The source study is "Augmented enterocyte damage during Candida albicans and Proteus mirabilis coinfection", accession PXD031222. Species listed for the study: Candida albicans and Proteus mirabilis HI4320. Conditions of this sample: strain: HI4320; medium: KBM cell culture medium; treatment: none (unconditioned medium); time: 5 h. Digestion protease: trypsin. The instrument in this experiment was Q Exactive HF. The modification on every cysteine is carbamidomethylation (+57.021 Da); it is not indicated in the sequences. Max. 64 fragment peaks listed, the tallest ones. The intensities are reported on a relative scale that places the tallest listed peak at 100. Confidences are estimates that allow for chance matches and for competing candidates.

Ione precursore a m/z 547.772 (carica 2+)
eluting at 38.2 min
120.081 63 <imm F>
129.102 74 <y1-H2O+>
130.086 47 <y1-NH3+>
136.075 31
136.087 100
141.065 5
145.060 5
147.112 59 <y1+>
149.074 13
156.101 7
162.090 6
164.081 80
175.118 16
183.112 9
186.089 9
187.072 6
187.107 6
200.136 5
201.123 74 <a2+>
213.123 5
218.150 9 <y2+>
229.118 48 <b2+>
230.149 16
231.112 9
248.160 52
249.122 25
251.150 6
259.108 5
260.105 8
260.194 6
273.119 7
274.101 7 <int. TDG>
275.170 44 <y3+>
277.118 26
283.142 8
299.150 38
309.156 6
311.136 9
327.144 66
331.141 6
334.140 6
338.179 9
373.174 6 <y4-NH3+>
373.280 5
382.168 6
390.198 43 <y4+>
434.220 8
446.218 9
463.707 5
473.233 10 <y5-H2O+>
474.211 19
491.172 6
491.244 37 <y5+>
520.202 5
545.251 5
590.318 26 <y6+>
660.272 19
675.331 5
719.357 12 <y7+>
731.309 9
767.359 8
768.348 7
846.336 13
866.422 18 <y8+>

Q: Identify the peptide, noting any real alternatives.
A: VEFEVTDGAK (prob. 0.99)